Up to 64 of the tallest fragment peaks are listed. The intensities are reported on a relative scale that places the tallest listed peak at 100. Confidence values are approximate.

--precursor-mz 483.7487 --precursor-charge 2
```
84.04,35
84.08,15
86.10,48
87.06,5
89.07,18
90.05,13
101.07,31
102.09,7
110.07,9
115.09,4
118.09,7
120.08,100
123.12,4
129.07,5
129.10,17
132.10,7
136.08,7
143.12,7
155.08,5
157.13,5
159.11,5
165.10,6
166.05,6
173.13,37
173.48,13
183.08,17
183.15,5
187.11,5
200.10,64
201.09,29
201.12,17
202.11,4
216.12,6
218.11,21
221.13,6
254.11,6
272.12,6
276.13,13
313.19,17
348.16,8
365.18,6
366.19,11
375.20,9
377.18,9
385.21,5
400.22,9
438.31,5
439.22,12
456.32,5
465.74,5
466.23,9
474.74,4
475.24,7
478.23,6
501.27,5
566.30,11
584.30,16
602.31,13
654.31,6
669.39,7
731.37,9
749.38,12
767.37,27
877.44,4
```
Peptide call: AQLSTTFQA
Assignment confidence: 0.99
Matched intensity: 66%
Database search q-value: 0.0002
From protein: Guanylate-binding protein 5 (GBP5, Q96PP8)
Species: Homo sapiens
Observed mass: 965.483 Da
Order not shown by the fragments: A1-Q2
Peak annotations: y_1 (90.05); y_2 (218.11); y_3 (365.18); y_4 (466.23); y_6 (654.31); b_2 (200.10); b_3 (313.19); b_4 (400.22); b_5 (501.27); b_6 (602.31); b_7 (749.38); b_8 (877.44); y_2-NH3 (201.09); y_3-NH3 (348.16); b_2-NH3 (183.08); b_6-H2O (584.30); b_7-H2O (731.37); precursor-H2O++ (474.74); precursor-NH3++ (475.24); int(LS-CO) (173.13); int(LS) (201.12); int(FQ) (276.13); int(TFQ) (377.18); int(TTFQ) (478.23); imm. Q-NH3 (84.04); imm. L/I (86.10); imm. Q (101.07); imm. F (120.08)

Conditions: The sample derives from Homo sapiens. Recorded for this sample: run type: fraction series; strain: SK-N-MC expressing HLA-A*02:01; material: cells; health: Ewing sarcoma; treatment: interferon gamma; dose: 100 IU/mL; time: 24 h; extract: HLA class I peptides (bb7.2 immunoprecipitation); fraction: 6. There was no protease digestion in this experiment. The instrument was Orbitrap Fusion, and the fragmentation method was HCD.